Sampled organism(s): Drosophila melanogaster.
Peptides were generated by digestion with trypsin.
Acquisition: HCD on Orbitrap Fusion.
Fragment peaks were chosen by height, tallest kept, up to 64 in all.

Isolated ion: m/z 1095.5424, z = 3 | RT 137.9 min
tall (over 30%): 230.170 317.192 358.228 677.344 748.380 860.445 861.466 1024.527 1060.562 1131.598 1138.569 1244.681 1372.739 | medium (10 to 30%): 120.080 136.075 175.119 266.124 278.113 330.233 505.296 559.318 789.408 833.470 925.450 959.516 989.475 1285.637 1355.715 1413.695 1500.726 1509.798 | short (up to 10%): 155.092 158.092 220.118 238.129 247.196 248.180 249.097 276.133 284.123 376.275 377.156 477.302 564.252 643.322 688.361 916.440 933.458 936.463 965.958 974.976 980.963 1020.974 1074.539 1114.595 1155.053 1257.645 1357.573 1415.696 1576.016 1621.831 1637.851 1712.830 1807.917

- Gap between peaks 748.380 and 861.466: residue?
  Here the gap is 113.086, a match for leucine or isoleucine (L/I) with its residue mass of 113.084.

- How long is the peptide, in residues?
  Length: 27 residues.

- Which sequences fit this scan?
  [+229.1629]-QFGDAIYNFQSM[+15.9949]QHQIATVATEIEAAR
Probability: 99%

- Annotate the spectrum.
  120.080 = F immonium; 136.075 = Y immonium; 158.092 = y1-NH3; 175.119 = y1; 230.170 = intact tag; 238.129 = int QH-CO; 266.124 = int QH; 276.133 = int FQ; 278.113 = int YN; 317.192 = y3; 330.233 = a1; 358.228 = b1; 477.302 = a2; 505.296 = b2; 559.318 = y5; 677.344 = b4; 688.361 = y6; 748.380 = b5; 789.408 = y7; 833.470 = a6; 860.445 = y8; 861.466 = b6; 936.463 = y17++; 959.516 = y9; 1020.974 = b15++; 1024.527 = b7; 1060.562 = y10; 1131.598 = y11; 1138.569 = b8; 1155.053 = b18-NH3++; 1244.681 = y12; 1257.645 = a9; 1285.637 = b9; 1355.715 = y13-NH3; 1372.739 = y13; 1413.695 = b10; 1500.726 = b11; 1509.798 = y14; 1637.851 = y15; 1807.917 = y17-CH4SO

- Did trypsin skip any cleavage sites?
  No missed cleavages.

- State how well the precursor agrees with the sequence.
  Referenced to the computed m/z of 1095.5451, the error is -2.5 ppm.

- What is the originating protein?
  Short/branched chain specific acyl-CoA dehydrogenase, mitochondrial (CG3902, Q95U46), residues 301 to 327 (shared; other genes: 1).

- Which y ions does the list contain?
  y1, y3, y5, y6, y7, y8, y9, y10, y11, y12, y13, y14, y15 and y17.